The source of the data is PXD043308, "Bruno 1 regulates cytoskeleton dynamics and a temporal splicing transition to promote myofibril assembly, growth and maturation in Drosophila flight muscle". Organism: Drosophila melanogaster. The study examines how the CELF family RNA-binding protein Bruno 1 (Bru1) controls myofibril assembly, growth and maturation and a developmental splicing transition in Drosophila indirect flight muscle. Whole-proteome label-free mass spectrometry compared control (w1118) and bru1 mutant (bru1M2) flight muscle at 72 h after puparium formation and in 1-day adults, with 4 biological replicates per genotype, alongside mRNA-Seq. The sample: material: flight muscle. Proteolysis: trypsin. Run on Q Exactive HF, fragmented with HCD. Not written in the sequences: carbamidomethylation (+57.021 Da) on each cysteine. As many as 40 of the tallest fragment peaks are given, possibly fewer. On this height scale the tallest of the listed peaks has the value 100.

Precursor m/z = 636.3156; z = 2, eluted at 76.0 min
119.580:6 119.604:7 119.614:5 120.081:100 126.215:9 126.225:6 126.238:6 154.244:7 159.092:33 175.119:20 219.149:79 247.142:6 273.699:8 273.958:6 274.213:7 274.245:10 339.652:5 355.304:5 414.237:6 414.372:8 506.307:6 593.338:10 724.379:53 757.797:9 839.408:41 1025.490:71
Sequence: FVWDMSLFAR
Conf.: 99%
Mods: none
Precursor error: -0.2 ppm
Intensity explained: 79%
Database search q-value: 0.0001
From protein: Larval serum protein 1 beta chain (Lsp1beta, P11996)
Location: 552-561
Protein's organism: Drosophila melanogaster
Precursor neutral mass: 1270.617 Da
Interpreted peaks: 175.119: y1+, 506.307: y4+, 593.338: y5+, 724.379: y6+, 839.408: y7+, 1025.490: y8+, 247.142: b2+, 219.149: a2+, 120.081: imm F, 159.092: imm W